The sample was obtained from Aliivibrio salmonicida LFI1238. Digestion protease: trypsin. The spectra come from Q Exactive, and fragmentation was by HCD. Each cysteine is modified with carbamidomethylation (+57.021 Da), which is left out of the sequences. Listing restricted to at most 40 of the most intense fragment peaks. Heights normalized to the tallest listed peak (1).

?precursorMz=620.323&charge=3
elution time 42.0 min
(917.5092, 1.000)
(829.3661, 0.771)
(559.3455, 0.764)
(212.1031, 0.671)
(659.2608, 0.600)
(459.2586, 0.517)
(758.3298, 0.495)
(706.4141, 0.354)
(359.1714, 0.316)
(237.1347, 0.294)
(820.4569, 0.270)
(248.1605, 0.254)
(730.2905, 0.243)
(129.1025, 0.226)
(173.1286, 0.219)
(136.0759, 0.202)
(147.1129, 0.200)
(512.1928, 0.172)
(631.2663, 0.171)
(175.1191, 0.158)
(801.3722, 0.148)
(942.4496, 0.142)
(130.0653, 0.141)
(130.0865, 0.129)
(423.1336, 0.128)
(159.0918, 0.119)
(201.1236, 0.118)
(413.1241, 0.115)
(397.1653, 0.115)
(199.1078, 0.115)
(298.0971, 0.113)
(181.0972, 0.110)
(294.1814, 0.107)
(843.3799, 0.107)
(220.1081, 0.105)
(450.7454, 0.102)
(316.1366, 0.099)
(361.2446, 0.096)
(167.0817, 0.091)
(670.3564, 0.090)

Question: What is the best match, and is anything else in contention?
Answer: VHCDFVALPNFPTITK (99%)

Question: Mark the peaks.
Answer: y1 147.1129 | y2 248.1605 | y3 361.2446 | y5 559.3455 | y6 706.4141 | y7 820.4569 | y8 917.5092 | y8++ 459.2586 | b2 237.1347 | b3 397.1653 | b4 512.1928 | b5 659.2608 | b6 758.3298 | b7 829.3661 | b8 942.4496 | y1-H2O 129.1025 | y1-NH3 130.0865 | y8-NH3++ 450.7454 | a5 631.2663 | a7 801.3722 | internal PT-H2O 181.0972 | internal PT 199.1078 | internal PN 212.1031 | internal HC 298.0971 | internal PNF 359.1714 | internal HCD 413.1241 | internal CDF 423.1336 | internal PNFPTI 670.3564

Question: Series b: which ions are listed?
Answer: b2, b3, b4, b5, b6, b7 and b8.

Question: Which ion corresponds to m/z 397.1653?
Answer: Peak at m/z 397.1653, assigned b3: the first 3 residues (VHC), charge 1+.